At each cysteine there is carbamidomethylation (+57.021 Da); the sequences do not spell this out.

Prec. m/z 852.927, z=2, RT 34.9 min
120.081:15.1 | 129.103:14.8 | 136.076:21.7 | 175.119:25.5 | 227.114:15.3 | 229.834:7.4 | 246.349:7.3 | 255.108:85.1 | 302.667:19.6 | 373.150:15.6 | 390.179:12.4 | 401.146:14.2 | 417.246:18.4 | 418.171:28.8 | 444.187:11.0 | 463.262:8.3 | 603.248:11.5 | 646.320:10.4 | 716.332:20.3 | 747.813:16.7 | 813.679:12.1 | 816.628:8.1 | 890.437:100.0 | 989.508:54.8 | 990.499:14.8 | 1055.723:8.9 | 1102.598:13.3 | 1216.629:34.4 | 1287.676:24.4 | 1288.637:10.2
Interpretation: [+26.0157]-NNYANIVPFNDIER, probable
Modifications: an acetaldehyde adduct on the N-terminus | Monoisotopic mass: 1703.8267 Da | Protein match: Ubiquitin-like protein, putative (PF3D7_0922100, Q8I2T2) | Residues: 726-739 | Stretches of unproven order: N1-N2, P8-F9, N10-D11, I12-E13
Fragment matches: 120.081 is imm(F), 136.076 is imm(Y), 175.119 is y1, 227.114 is a2, 255.108 is b2, 390.179 is a3, 401.146 is b3-NH3, 417.246 is y3, 418.171 is b3, 603.248 is b5, 646.320 is y5, 716.332 is b6, 890.437 is y7, 989.508 is y8, 1102.598 is y9, 1216.629 is y10, 1287.676 is y11

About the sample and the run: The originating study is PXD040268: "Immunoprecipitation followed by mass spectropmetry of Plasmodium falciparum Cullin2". The analysed material came from Plasmodium falciparum 3D7. Saponin-isolated parasites lysed in NP-40 buffer, anti-HA immunoprecipitation with protein A/G beads, SDS elution, in-gel stacking, trypsin digestion; LC-MS/MS on Q Exactive HF with HCD fragmentation. Conditions of this sample: material: asexual blood-stage parasites (saponin-isolated); genotype: PfCullin-2-cDDHA knock-in (HA-tagged); treatment: bait PfCullin-2-HA; extract: anti-HA immunoprecipitate. The digest was prepared with trypsin. Instrument: Q Exactive HF; fragmentation: HCD.